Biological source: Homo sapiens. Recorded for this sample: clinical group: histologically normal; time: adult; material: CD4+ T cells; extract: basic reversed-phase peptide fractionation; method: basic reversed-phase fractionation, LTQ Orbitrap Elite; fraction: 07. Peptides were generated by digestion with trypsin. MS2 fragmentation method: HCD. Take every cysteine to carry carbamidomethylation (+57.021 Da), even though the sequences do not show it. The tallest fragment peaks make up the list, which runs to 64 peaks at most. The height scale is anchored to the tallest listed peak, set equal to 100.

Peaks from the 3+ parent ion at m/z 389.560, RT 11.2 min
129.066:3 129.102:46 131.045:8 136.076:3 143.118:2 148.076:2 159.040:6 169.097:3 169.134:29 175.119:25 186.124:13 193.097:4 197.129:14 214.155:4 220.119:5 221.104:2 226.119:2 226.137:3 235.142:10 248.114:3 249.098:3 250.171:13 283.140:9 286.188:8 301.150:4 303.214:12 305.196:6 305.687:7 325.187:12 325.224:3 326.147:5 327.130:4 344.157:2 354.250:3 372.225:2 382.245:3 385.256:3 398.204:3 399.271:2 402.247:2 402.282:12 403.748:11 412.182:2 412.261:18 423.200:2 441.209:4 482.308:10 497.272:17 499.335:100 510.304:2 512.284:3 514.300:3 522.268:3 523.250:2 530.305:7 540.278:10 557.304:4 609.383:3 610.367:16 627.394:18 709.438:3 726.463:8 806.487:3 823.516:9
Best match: (carb)-DGKPVQPVKR
Conf.: firm
Runners-up: none found
Formula: C50H87N17O15; Calculated mass: 1165.6568 Da; Bonds covered: 8 of 9; Source protein: Zinc finger matrin-type protein 2 (ZMAT2, Q96NC0); Position in protein: 37-46; Taxon: Homo sapiens; Order not fixed by the main ion series: G2-K3
What each peak is: 499.335 = y4; 169.134 = int PV-CO; 175.119 = y1; 412.261 = y7++; 627.394 = y5; 610.367 = y5-NH3; 197.129 = int PV; 186.124 = int GK; 250.171 = y4++; 325.187 = int PVQ; 402.282 = y3; 303.214 = y2; 403.748 = y7-NH3++; 482.308 = y4-NH3; 540.278 = b5; 823.516 = y7; 131.045 = a1; 286.188 = y2-NH3; 726.463 = y6; 305.687 = y5-NH3++; 159.040 = b1; 326.147 = b3-H2O; 327.130 = b3-NH3; 441.209 = b4; 325.224 = int KPV; 382.245 = int GKPV; 709.438 = y6-NH3; 512.284 = a5; 806.487 = y7-NH3; 385.256 = y3-NH3; 522.268 = b5-H2O; 423.200 = b4-H2O; 523.250 = b5-NH3; 344.157 = b3; 226.119 = int QP